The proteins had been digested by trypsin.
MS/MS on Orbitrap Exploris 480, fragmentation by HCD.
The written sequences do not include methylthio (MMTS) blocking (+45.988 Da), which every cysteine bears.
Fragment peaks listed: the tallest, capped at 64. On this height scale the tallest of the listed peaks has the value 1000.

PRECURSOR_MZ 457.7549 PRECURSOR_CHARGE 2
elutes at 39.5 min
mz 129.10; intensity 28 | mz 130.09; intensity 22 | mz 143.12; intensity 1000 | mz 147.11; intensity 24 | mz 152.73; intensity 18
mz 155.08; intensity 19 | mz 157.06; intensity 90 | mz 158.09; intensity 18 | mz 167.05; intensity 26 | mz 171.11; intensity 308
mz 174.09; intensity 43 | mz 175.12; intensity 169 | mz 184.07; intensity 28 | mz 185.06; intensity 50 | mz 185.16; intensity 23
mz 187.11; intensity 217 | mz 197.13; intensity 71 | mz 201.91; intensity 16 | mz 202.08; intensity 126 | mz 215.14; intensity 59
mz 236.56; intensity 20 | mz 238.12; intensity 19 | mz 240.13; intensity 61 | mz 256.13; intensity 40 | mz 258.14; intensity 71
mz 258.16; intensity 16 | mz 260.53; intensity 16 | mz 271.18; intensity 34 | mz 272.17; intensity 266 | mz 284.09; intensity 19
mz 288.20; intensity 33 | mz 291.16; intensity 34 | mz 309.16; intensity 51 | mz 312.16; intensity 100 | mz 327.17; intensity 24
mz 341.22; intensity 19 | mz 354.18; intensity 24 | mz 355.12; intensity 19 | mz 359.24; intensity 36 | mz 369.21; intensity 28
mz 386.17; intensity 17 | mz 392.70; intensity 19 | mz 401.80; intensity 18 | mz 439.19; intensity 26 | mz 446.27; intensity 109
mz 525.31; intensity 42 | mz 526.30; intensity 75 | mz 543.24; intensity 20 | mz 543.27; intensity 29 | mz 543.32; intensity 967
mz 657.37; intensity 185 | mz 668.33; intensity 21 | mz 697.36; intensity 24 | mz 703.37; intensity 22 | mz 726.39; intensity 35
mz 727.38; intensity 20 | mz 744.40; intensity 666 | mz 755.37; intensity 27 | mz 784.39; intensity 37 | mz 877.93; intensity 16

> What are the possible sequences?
{"IGSNPVATR": "confident"}

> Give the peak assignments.
- 175.12: y1
- 446.27: y4
- 543.32: y5
- 272.17: y5²⁺
- 657.37: y6
- 744.40: y7
- 171.11: b2
- 258.14: b3
- 158.09: y1-NH3
- 525.31: y5-H2O
- 526.30: y5-NH3
- 726.39: y7-H2O
- 727.38: y7-NH3
- 784.39: y8-NH3
- 392.70: y8-NH3²⁺
- 240.13: b3-H2O
- 354.18: b4-H2O
- 143.12: a2
- 174.09: int SN-CO
- 184.07: int SN-H2O
- 197.13: int PV
- 202.08: int SN
- 369.21: int PVAT

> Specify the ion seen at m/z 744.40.
Ion: y7. m/z: 744.40. Corresponds to the last 7 residues (SNPVATR), charge 1+.

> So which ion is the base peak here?
What appears at m/z 143.12 is a2, namely the first 2 residues (IG), charge 1+, minus CO.

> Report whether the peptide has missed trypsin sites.
None.